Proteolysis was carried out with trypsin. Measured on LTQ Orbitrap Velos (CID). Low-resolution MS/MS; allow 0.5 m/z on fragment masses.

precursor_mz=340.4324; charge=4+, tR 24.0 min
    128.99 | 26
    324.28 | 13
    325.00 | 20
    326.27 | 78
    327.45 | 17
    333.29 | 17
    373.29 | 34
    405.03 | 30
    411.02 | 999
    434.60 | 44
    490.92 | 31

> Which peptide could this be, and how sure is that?
GAIHLSDENFKK (98%)

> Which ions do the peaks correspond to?
411.02: y10³⁺
373.29: y9³⁺
490.92: y8²⁺
128.99: b2

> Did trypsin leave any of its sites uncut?
The peptide has 1, after K11.

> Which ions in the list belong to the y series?
y8, y9 and y10.

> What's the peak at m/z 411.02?
The annotation at m/z 411.02 is y10³⁺, which stands for the last 10 residues (IHLSDENFKK), charge 3+.

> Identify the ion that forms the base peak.
That peak, m/z 411.02, is y10³⁺: the last 10 residues (IHLSDENFKK), charge 3+.